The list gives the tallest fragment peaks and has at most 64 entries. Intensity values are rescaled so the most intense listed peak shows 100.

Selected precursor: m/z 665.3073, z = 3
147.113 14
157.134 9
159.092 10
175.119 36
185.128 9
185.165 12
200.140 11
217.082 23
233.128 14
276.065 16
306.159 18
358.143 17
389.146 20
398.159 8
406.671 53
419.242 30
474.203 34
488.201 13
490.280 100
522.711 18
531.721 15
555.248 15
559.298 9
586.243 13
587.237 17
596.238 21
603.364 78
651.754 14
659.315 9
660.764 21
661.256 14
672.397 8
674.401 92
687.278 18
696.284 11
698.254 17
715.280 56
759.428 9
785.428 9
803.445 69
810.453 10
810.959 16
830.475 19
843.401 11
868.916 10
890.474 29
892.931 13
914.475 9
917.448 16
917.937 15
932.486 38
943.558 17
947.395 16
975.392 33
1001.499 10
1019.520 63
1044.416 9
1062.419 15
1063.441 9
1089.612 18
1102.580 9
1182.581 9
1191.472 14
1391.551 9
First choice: C(cam)PGRDEPYSEEAIALMR (high)
Modifications: carbamidomethylation on C1
Monoisotopic mass: 1992.9033 Da
Share of listed intensity explained: 74%
Bonds covered: 14 of 16
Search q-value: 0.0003
Peaks accounted for:
157.134 internal AI-CO
175.119 y1
185.128 internal AI
217.082 internal SE
306.159 y2
358.143 b6^2
398.159 b7-NH3^2
406.671 b7^2
419.242 y3
488.201 b8^2
490.280 y4
522.711 b9-H2O^2
531.721 b9^2
555.248 internal PGRDE
586.243 b5
587.237 b10-H2O^2
596.238 b10^2
603.364 y5
651.754 b11-H2O^2
660.764 b11^2
674.401 y6
687.278 b12-H2O^2
696.284 b12^2
698.254 b6-NH3
715.280 b6
785.428 y7-H2O
803.445 y7
868.916 y15^2
914.475 y8-H2O
917.448 y16^2
932.486 y8
975.392 b8
1001.499 y9-H2O
1019.520 y9
1044.416 b9-H2O
1062.419 b9
1182.581 y10
1191.472 b10
1391.551 b12

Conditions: Proteolysis was carried out with trypsin. Acquired on Q Exactive HF.